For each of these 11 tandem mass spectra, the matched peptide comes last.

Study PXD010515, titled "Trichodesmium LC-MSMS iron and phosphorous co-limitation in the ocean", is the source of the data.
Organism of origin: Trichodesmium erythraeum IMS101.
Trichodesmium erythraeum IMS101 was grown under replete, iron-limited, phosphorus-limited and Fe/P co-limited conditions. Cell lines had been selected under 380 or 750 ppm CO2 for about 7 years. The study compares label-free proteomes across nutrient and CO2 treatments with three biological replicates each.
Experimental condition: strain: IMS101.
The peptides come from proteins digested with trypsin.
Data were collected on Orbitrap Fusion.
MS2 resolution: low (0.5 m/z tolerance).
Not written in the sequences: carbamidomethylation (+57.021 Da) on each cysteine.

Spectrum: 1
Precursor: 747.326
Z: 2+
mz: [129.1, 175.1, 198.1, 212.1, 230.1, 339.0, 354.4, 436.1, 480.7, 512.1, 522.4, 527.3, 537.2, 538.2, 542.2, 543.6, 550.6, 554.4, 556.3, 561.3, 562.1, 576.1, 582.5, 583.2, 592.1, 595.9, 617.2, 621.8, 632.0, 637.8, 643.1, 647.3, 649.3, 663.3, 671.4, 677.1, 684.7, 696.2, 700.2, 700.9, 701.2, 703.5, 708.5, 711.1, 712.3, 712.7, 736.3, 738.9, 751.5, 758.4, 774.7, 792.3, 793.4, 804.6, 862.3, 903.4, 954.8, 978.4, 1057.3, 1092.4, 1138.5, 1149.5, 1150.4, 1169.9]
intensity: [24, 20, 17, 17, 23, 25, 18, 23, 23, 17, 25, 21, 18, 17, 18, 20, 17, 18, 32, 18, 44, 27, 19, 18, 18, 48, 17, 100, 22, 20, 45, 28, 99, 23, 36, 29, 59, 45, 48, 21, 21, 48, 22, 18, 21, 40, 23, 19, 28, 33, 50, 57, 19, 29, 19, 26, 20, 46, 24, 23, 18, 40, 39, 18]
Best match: SEQGNWETQMQR (prob. 0.99)
Chemical formula: C60H92N20O23S | Intensity explained: 14% | From protein: Phasin family protein (Tery_1468, Q115R6) | Protein's organism: Trichodesmium erythraeum | Observed mass: 1492.637 Da
Marked peaks: 175.1 is y1, 562.1 is y4, 663.3 is y5, 792.3 is y6, 793.4 is y6 isotope, 978.4 is y7, 1092.4 is y8, 1149.5 is y9

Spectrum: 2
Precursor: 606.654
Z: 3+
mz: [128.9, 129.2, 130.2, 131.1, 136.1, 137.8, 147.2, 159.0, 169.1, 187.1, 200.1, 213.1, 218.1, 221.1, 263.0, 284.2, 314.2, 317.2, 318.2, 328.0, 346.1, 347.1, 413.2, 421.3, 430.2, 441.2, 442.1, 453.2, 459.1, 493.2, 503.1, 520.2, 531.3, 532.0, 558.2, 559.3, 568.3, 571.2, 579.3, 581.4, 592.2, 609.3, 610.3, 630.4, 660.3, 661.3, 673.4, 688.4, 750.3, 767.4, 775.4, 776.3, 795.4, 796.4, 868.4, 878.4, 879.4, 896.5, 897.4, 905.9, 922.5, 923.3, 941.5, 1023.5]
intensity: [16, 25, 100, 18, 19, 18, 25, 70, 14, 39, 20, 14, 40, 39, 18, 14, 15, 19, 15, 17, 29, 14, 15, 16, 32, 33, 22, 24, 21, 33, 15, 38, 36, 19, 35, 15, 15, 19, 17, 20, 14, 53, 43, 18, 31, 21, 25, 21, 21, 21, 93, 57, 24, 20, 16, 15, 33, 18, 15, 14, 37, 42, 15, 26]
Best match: KFYGLWTFDETLVAK (prob. 0.99)
Chemical formula: C89H128N18O23 | Intensity explained: 39% | From protein: Putative sensor protein (Tery_4298, Q10WT1) | Protein's organism: Trichodesmium erythraeum | Observed mass: 1816.940 Da
Marked peaks: 136.1 is imm. Y, 147.2 is y1, 159.0 is imm. W, 200.1 is y2-H2O, 218.1 is y2, 317.2 is y3, 421.3 is b3-H2O, 430.2 is y4, 531.3 is y5, 592.2 is b5-NH3, 609.3 is b5, 660.3 is y6, 767.4 is a6, 775.4 is y7, 776.3 is y7 isotope, 795.4 is b6, 878.4 is b7-H2O, 896.5 is b7, 922.5 is y8, 1023.5 is y9

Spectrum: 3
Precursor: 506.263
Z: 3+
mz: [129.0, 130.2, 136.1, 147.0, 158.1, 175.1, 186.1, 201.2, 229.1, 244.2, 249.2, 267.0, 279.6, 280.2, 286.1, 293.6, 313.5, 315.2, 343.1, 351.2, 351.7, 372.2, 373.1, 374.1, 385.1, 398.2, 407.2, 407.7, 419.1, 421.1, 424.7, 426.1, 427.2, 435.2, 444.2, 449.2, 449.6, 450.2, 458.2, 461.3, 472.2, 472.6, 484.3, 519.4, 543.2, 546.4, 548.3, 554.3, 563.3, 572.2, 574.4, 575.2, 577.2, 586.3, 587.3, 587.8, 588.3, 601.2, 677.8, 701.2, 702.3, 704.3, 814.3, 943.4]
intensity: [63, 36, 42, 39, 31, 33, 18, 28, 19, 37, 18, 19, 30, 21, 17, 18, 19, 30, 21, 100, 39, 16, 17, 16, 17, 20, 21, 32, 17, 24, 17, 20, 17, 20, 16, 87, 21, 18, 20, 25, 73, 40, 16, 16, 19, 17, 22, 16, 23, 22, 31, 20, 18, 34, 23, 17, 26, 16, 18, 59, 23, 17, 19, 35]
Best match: RYEHDLEISNIK (prob. 0.99)
Chemical formula: C66H105N19O22 | Intensity explained: 43% | From protein: Heat shock protein DnaJ-like (Tery_5067, Q10UV3) | Protein's organism: Trichodesmium erythraeum | Observed mass: 1515.767 Da
Marked peaks: 129.0 is a1 or y1-H2O, 136.1 is imm. Y, 147.0 is y1, 293.6 is b4++, 351.2 is b5++, 407.7 is b6++, 421.1 is a3, 449.2 is b3, 461.3 is y4, 472.2 is b7++, 563.3 is b9-H2O++, 572.2 is b9++, 574.4 is y5, 586.3 is b4, 701.2 is b5, 702.3 is b5 isotope, 814.3 is b6, 943.4 is b7

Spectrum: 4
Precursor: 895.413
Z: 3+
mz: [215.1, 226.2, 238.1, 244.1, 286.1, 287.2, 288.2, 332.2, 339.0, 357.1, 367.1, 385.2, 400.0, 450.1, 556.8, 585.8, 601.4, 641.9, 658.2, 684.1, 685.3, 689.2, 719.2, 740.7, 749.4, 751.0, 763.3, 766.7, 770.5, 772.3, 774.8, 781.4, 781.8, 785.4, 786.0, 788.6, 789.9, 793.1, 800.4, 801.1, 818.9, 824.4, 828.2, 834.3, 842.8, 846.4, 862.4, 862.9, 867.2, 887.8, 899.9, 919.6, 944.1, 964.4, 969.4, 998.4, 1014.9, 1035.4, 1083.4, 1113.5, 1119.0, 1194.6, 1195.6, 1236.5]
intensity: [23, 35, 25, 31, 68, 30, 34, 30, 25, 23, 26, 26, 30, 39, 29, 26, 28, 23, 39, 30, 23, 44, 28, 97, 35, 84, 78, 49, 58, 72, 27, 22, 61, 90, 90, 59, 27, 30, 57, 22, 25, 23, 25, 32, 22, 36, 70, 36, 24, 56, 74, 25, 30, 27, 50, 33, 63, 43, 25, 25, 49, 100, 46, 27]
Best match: VDAVASM(ox)VYHNYM(ox)RPDGEWVANK (prob. 0.90)
Chemical formula: C117H174N32O37S2 | Intensity explained: 8% | From protein: 1,4-alpha-glucan branching enzyme GlgB (glgB, Q114I1) | Protein's organism: Trichodesmium erythraeum | Observed mass: 2683.217 Da
Marked peaks: 215.1 is b2, 286.1 is b3, 332.2 is y3, 367.1 is b4-H2O, 385.2 is b4, 824.4 is y21+++, 867.2 is y14++

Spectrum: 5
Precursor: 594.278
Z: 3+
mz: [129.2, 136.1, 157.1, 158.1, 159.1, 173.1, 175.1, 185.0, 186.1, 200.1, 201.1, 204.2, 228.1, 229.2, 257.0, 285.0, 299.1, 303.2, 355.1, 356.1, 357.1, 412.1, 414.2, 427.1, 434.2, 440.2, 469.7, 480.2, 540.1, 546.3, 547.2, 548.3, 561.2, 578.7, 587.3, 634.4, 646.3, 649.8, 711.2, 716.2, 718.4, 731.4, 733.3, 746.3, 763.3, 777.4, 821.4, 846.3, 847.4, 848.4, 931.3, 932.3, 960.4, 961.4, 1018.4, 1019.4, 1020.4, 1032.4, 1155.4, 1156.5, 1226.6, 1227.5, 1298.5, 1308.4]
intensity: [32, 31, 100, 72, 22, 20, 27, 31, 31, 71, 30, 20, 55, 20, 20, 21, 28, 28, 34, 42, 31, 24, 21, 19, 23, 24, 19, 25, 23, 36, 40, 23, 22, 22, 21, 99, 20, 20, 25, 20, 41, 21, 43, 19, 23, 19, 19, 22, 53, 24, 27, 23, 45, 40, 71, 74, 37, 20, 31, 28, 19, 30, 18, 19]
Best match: NAANIAAHSCQYFGTR (prob. 0.99)
Chemical formula: C75H113N25O24S | Intensity explained: 23% | From protein: PfkB (Tery_1940, Q113X9) | Protein's organism: Trichodesmium erythraeum | Observed mass: 1779.812 Da
Marked peaks: 136.1 is imm. Y, 157.1 is y1-H2O, 175.1 is y1, 186.1 is b2, 257.0 is b3, 480.2 is y4, 578.7 is y9++, 649.8 is y11++, 763.3 is b8 or y13++, 931.3 is y7, 1018.4 is y8, 1155.4 is y9, 1156.5 is y9 isotope, 1226.6 is y10

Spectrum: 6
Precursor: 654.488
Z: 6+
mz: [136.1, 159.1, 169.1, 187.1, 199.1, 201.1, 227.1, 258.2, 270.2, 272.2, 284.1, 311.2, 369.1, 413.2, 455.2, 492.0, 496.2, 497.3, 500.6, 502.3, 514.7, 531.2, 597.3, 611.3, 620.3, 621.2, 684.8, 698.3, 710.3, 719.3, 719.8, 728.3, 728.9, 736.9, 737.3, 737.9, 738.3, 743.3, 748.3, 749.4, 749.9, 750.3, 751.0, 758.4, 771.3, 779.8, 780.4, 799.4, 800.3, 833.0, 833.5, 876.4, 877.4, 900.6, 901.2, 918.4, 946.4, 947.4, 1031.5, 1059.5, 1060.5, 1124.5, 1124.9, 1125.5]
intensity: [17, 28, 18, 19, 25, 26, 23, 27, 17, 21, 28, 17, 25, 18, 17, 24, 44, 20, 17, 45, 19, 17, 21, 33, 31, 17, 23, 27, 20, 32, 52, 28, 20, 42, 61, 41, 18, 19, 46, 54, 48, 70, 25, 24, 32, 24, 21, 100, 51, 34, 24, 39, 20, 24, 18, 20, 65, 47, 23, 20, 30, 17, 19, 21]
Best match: EAWLDQVTIPATNVHPMETGSGDPEADALKHDAHLR (prob. 0.90)
Chemical formula: C169H261N49O57S | Intensity explained: 26% | From protein: 6-phosphogluconolactonase (pgl, Q118T7) | Protein's organism: Trichodesmium erythraeum | Observed mass: 3920.884 Da
Marked peaks: 159.1 is imm. W, 201.1 is b2, 270.2 is y2-H2O, 369.1 is b3-H2O, 496.2 is y4, 497.3 is y4 isotope, 597.3 is b5-H2O, 611.3 is y5, 736.9 is y13++, 743.3 is b6, 748.3 is y6, 749.9 is y21+++, 876.4 is y7, 877.4 is y7 isotope, 1060.5 is y9, 1124.5 is y21++, 1125.5 is a10

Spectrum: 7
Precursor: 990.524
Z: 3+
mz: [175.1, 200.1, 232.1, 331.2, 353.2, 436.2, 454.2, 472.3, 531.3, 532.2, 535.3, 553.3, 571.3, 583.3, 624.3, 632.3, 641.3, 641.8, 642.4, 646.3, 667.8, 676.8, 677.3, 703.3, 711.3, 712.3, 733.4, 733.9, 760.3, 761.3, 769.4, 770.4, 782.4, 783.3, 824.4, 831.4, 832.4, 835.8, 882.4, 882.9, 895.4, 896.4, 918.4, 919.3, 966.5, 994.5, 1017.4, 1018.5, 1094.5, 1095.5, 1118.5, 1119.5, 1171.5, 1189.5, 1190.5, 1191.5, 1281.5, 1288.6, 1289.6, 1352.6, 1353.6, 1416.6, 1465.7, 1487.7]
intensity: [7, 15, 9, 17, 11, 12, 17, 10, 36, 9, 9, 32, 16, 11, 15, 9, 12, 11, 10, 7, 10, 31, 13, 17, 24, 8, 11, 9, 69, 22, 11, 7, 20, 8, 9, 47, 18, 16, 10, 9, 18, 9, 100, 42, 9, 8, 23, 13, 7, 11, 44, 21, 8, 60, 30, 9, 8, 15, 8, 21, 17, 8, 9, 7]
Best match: KAGIIGTSLPEIGSPVGNSQM(ox)FWLTPPR (prob. 0.90)
Chemical formula: C134H213N35O39S | Intensity explained: 10% | From protein: Phosphohistidine phosphatase, SixA (Tery_1581, Q115G3) | Protein's organism: Trichodesmium erythraeum | Observed mass: 2968.550 Da
Marked peaks: 175.1 is y1, 200.1 is b2, 353.2 is b4-NH3, 583.3 is y5, 641.3 is b7, 711.3 is b15++ or b8-NH3, 769.4 is y6, 824.4 is b9-NH3, 895.4 is y16++

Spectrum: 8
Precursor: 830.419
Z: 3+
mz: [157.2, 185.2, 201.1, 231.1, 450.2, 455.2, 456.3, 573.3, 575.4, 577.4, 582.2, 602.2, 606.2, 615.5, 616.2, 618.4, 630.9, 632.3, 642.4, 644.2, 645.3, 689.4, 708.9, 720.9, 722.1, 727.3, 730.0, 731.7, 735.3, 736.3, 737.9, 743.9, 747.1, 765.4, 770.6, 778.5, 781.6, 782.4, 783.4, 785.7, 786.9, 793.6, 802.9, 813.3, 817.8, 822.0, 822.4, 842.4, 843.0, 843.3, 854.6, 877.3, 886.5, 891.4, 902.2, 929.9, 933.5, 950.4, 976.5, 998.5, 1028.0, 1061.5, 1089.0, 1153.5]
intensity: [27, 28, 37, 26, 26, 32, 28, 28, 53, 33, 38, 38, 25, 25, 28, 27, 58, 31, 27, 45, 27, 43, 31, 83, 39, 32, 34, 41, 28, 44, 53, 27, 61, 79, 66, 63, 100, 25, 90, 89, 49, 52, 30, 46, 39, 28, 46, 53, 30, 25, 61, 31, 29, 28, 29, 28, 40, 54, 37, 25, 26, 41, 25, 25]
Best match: LAENYQQLIETNRYPDGSHLK (prob. 0.90)
Chemical formula: C109H169N31O36 | Intensity explained: 18% | From protein: Histidinol-phosphate aminotransferase (hisC, Q10VS0) | Protein's organism: Trichodesmium erythraeum | Observed mass: 2488.235 Da
Marked peaks: 157.2 is a2, 185.2 is b2, 573.3 is b5-H2O, 602.2 is b10++, 644.2 is y11++, 708.9 is y12++, 735.3 is y7-H2O, 765.4 is y13++, 822.4 is y14++, 950.4 is y16++, 1089.0 is y18++, 1153.5 is y19++

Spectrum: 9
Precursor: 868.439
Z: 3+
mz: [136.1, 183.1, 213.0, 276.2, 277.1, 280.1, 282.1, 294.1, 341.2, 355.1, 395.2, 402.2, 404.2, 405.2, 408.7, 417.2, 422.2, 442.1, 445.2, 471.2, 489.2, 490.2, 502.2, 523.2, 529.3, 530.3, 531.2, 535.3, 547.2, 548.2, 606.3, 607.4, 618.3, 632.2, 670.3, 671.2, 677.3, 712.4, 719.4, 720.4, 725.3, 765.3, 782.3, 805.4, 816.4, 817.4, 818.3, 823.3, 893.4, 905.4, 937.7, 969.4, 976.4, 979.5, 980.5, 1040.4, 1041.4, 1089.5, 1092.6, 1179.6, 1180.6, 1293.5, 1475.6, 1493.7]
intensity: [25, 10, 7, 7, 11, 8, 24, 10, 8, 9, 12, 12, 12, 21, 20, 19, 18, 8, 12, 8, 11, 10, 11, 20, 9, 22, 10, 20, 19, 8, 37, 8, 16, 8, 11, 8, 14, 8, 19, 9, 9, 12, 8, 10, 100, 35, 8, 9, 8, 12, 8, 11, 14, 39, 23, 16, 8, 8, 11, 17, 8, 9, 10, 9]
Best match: QTFGLFESGGGDDLSIYPLAIQFK (prob. 0.90)
Chemical formula: C121H179N27O37 | Intensity explained: 64% | From protein: Flavin reductase-like, FMN-binding (Tery_0302, Q119P3) | Protein's organism: Trichodesmium erythraeum | Observed mass: 2602.295 Da
Marked peaks: 136.1 is imm. Y, 213.0 is b2-NH3, 276.2 is y2-H2O, 277.1 is y2-NH3, 294.1 is y2, 404.2 is y3-H2O, 405.2 is y3-NH3, 408.7 is y7++, 417.2 is b4-NH3, 422.2 is y3, 529.3 is b5-H2O, 530.3 is b5-NH3, 531.2 is b5-NH3 isotope, 535.3 is y4, 547.2 is b5, 548.2 is b5 isotope, 606.3 is y5, 607.4 is y5 isotope, 677.3 is b6-NH3, 719.4 is y6, 720.4 is y6 isotope, 782.3 is y14-NH3++, 805.4 is b7-H2O, 816.4 is y7, 817.4 is y7 isotope, 823.3 is b7, 893.4 is b8-NH3, 979.5 is y8, 980.5 is y8 isotope, 1092.6 is y9, 1179.6 is y10, 1180.6 is y10 isotope, 1293.5 is b13-H2O

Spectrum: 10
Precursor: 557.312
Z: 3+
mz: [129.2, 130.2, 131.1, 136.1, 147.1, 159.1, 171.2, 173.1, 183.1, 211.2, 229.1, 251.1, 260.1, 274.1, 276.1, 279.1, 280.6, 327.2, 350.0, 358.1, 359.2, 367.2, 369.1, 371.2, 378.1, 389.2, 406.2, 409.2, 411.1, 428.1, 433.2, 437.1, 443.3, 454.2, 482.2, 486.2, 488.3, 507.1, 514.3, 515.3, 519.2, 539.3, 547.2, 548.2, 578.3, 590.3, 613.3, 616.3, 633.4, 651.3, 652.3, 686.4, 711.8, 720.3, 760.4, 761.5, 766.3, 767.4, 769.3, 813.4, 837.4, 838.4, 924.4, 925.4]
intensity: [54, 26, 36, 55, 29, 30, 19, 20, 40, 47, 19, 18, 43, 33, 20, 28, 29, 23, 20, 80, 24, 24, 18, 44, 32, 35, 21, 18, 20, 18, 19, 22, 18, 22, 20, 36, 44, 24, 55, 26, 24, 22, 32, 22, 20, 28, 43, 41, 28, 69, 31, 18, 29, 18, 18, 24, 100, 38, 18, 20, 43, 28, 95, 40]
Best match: FKPLFLSADYVEIK (prob. 0.99)
Chemical formula: C82H124N16O21 | Intensity explained: 39% | From protein: 2OG-Fe(II) oxygenase (Tery_3466, Q10YW7) | Protein's organism: Trichodesmium erythraeum | Observed mass: 1668.914 Da
Marked peaks: 136.1 is imm. Y, 147.1 is y1, 260.1 is y2, 276.1 is b2, 389.2 is y3, 486.2 is b4, 488.3 is y4, 519.2 is y9++, 616.3 is b5-NH3, 633.4 is b5, 651.3 is y5, 652.3 is y5 isotope, 766.3 is y6, 767.4 is y6 isotope, 837.4 is y7, 838.4 is y7 isotope, 924.4 is y8, 925.4 is y8 isotope

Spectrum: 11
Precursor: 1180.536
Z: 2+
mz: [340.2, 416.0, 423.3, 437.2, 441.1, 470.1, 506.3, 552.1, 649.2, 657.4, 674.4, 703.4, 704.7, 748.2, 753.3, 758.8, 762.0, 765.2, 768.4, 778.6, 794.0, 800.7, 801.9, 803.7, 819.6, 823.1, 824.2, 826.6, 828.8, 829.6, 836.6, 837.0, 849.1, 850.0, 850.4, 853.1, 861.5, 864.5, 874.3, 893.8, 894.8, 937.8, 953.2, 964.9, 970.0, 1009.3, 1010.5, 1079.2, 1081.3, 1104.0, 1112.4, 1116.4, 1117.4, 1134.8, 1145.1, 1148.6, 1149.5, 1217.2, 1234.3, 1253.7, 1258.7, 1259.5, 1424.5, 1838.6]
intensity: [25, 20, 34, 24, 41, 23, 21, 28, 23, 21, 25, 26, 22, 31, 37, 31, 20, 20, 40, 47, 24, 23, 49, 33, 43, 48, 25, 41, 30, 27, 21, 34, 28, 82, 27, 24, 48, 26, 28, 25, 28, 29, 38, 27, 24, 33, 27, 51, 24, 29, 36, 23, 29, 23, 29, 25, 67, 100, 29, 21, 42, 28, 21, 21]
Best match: YREM(ox)LVETAIEQDDEVM(ox)EK (prob. 0.90)
Chemical formula: C98H158N24O39S2 | Intensity explained: 7% | From protein: Elongation factor G 2 (fusA2, Q10W80) | Protein's organism: Trichodesmium erythraeum | Observed mass: 2359.057 Da
Marked peaks: 423.3 is y3, 826.6 is y14++, 864.5 is y7-NH3, 1009.3 is y8